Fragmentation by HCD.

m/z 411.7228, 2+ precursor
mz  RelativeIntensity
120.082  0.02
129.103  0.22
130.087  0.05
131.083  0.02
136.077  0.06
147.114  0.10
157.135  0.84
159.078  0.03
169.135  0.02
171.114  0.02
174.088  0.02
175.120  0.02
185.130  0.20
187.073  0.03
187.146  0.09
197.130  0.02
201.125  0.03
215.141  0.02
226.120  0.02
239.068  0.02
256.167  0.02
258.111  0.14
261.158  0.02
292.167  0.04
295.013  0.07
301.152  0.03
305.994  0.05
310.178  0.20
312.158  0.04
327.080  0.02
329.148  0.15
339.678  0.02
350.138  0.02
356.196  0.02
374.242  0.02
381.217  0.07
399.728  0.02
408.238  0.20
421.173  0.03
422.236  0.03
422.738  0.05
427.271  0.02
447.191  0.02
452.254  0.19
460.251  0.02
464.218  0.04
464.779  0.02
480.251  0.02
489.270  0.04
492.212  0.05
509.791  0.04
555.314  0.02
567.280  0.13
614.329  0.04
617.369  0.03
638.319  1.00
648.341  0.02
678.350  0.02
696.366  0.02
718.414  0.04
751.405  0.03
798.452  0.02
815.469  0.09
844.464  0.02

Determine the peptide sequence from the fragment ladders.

Taking the precursor at m/z 411.7228 with its charge of 2+, we get a neutral mass of 821.431 Da.

The y series goes from the C-terminus, and its starting value is water plus a proton (19.018):
y1 147.114: +128.096 = K
y2 310.178: +163.064 = Y
y3 381.217: +71.039 = A
y4 452.254: +71.037 = A
y5 567.280: +115.026 = D
y6 638.319: +71.039 = A
y7 751.405: +113.086 = L/I
Mass difference, last y ion to MH+: 71.03 = A

We read the b series from the N-terminus, starting from a proton (1.007):
b2 185.130: +184.123 = maybe A + L/I; order not shown
b3 256.167: +71.037 = A

We match the spectrum to AIADAAYK, calculated mass 821.428 Da. Caveat: nothing in these steps tells L from I.

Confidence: firm
Assigned peaks:
638.319  y6
157.135  a2
129.103  y1-H2O
310.178  y2
185.130  b2
452.254  y4
329.148  int. ADAA
258.111  int. ADA
567.280  y5
147.114  y1
381.217  y3
136.077  imm(Y)
130.087  y1-NH3
292.167  y2-H2O
751.405  y7
187.073  int. AD
421.173  int. DAAY
159.078  int. AD-CO
256.167  b3